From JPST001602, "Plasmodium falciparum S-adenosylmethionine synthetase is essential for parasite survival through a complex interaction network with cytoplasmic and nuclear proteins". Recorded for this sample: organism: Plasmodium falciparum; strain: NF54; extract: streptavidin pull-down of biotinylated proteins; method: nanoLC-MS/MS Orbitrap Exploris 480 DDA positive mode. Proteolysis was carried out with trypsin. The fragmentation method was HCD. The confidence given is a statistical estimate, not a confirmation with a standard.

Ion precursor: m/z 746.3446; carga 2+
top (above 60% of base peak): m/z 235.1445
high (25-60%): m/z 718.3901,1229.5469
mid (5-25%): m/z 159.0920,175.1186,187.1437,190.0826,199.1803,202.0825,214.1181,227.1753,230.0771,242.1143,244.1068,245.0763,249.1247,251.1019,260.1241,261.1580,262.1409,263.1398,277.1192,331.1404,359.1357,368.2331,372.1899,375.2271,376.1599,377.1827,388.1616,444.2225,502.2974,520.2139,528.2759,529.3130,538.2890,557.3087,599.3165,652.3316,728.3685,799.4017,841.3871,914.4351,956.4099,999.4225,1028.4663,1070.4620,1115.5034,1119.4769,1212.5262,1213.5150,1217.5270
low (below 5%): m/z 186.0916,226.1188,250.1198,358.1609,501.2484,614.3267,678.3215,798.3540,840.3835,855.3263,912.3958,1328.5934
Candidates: {"YVNSNDFNYLDK": "99%"}
PTMs: none
Monoisotopic mass: 1490.6678 Da
Precursor error: +4.6 ppm
Backbone bonds with an ion: 9 of 11
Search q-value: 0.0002
Observed mass: 1490.675 Da
Assignments: 235.14: a2; 262.14: y2; 263.14: b2; 375.23: y3; 377.18: b3; 538.29: y4; 652.33: y5; 799.40: y6; 914.44: y7; 1028.47: y8; 1115.50: y9; 1212.53: b10-18; 1213.52: b10-17; 1229.55: y10
Probably mixed in: FEFASNTMNSSMK (2+, m/z 747.33): 277.12: b2; 798.35: y7; 912.40: y8; 999.42: y9; 1070.46: y10; 1217.53: y11